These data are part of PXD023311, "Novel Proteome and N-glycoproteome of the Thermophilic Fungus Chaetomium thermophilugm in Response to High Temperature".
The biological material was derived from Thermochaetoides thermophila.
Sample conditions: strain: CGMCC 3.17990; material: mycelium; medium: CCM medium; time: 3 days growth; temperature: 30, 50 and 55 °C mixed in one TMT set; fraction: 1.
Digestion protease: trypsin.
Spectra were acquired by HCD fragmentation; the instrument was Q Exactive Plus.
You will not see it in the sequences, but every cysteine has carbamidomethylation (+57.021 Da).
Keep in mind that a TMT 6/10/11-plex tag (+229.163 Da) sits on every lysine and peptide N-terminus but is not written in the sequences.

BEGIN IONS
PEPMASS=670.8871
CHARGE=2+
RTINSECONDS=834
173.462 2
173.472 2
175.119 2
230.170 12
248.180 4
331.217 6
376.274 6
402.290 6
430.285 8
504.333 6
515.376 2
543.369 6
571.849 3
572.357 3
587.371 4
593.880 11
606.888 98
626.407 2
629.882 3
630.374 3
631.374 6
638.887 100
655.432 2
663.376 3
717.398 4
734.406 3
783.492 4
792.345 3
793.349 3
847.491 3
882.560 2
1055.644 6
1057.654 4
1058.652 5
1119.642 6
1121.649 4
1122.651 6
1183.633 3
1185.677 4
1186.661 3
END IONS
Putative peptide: TVLM(ox)M(ox)GAK
How sure: 90%
Modifications: oxidation on M4 and oxidation on M5
Precursor error: -1.0 ppm
Bond coverage: 5 of 7
Protein match: Elongation factor 2 (CTHT_0033570, G0S5T7)
Protein positions: 436-443
Protein's organism: Chaetomium thermophilum
Measured neutral mass: 1339.760 Da
Residues whose order the peaks leave open: G6-A7
Interpreted peaks: precursor-CH4SO++ 638.887, whole tag 230.170, b2+ 430.285, b3+ 543.369, y1+ 376.274, y3+ 504.333, b1+ 331.217, a2+ 402.290, y4-CH4SO+ 587.371, y5-CH4SO+ 734.406, y6-CH4SO+ 847.491, a3+ 515.376, b4-CH4SO+ 626.407